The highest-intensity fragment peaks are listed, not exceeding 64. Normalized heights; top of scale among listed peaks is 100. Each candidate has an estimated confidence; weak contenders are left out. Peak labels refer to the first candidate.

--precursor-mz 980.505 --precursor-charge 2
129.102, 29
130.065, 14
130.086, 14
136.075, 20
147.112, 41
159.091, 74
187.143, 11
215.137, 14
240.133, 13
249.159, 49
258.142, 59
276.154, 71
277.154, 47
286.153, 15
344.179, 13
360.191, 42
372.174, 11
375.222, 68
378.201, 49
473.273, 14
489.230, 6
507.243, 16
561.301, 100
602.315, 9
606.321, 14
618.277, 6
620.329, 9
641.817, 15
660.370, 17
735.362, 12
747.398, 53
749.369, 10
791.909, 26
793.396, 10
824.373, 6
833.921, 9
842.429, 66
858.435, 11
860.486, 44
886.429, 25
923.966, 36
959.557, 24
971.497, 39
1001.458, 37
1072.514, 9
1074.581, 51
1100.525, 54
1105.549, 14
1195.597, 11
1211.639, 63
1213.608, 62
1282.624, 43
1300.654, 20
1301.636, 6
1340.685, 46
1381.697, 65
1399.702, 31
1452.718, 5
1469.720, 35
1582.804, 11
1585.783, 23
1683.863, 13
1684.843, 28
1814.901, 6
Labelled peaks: 147.112 is y1, 276.154 is y2, 375.222 is y3, 561.301 is y4, 660.370 is y5, 747.398 is y6, 860.486 is y7, 959.557 is y8, 1074.581 is y9, 1211.639 is y10, 606.321 is y10^2+, 1340.685 is y11, 1469.720 is y12, 735.362 is y12^2+, 1582.804 is y13, 791.909 is y13^2+, 1683.863 is y14, 842.429 is y14^2+, 923.966 is y15^2+, 277.154 is b2, 378.201 is b3, 620.329 is b5, 749.369 is b6, 886.429 is b7, 1001.458 is b8, 1100.525 is b9, 1213.608 is b10, 1399.702 is b12, 1585.783 is b13, 793.396 is b13^2+, 1684.843 is b14, 129.102 is y1-H2O, 130.086 is y1-NH3, 258.142 is y2-H2O, 360.191 is b3-H2O, 473.273 is b4-H2O, 602.315 is b5-H2O, 1195.597 is b10-H2O, 1282.624 is b11-H2O, 641.817 is b11-H2O^2+, 1381.697 is b12-H2O, 833.921 is b14-H2O^2+, 249.159 is a2, 858.435 is a7, 971.497 is precursor-H2O^2+, 187.143 is int. TL-CO, 215.137 is int. TL, 286.153 is int. VW, 344.179 is int. TLE, 372.174 is int. LEE, 507.243 is int. YTLE, 136.075 is imm. Y, 159.091 is imm. W
Peptide matches: {"IYTLEEHDVLSVWVEK": 0.99}
Mods: none
Elemental formula: C91H138N20O28
Theoretical neutral mass: 1958.9989 Da
From protein: Acetyl-coenzyme A thioesterase (ACOT12, Q8WYK0)
Taxon: Homo sapiens
Measured neutral mass: 1958.995 Da
Order not fixed by the main ion series: none

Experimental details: The sample material stems from Homo sapiens. The digest was prepared with trypsin. Ions fragmented via HCD.